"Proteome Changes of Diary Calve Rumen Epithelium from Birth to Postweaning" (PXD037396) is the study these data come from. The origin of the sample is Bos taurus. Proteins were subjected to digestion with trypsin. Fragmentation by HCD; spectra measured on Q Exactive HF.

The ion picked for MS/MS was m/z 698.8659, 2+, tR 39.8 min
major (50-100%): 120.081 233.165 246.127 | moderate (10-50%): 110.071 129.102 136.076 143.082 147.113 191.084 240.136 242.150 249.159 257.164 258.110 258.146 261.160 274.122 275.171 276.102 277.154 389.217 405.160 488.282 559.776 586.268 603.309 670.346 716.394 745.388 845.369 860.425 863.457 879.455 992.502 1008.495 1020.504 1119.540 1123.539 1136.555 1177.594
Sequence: FLQEYLDNVQK, probability 0.90
Mods: none
Elemental formula: C64H97N15O20
Calculated mass: 1395.7034 Da
Bonds covered: 8 of 10
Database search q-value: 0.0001
Measured neutral mass: 1395.717 Da
Matched peaks: imm F = 120.081, y1-H2O = 129.102, imm Y = 136.076, y1 = 147.113, a2 = 233.165, LQ internal = 242.150, YL-CO internal = 249.159, QE internal = 258.110, y2-NH3 = 258.146, b2 = 261.160, y2 = 275.171, YL internal = 277.154, b3 = 389.217, y4 = 488.282, y9-H2O++ = 559.776, y5 = 603.309, y6 = 716.394, y7 = 879.455, y8 = 1008.495, y9-NH3 = 1119.540, y9 = 1136.555
Another precursor seems to contribute: C[+57.0215]LMEGAGDVAFVK (2+), giving b2 = 274.122, b3 = 405.160, y9 = 863.457, y10 = 992.502, y11 = 1123.539